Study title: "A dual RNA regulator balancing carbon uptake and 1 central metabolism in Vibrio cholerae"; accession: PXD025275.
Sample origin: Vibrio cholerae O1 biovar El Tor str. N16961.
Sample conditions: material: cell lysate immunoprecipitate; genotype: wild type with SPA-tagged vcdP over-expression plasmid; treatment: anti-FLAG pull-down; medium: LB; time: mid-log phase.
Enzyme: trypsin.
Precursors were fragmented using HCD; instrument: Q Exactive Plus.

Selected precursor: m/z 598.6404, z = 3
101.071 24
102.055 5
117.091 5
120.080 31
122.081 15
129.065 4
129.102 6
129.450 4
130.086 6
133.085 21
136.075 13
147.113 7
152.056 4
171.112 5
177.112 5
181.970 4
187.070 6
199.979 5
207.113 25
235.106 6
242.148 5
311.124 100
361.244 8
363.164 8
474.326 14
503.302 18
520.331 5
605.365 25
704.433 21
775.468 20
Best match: SFQIGADNGEAVMLTLK
Estimated confidence: high
Close rivals: none
Molecular formula: C78H128N20O26S
Calculated mass: 1792.9029 Da
Precursor error: -2.0 ppm
Matched intensity: 53%
Cleavages seen: 8 of 16
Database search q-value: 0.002
Neutral mass: 1792.899 Da
Order taken from the database: S1-F2, I4-E10, T15-L16
Annotation:
mz,ion
147.113,y1
361.244,y3
474.326,y4
605.365,y5
704.433,y6
775.468,y7
235.106,b2
363.164,b3
129.102,y1-H2O
130.086,y1-NH3
207.113,a2
129.065,internal GA
171.112,internal IG
187.070,internal AD
242.148,internal QI
101.071,imm(Q)
102.055,imm(E)
120.080,imm(F)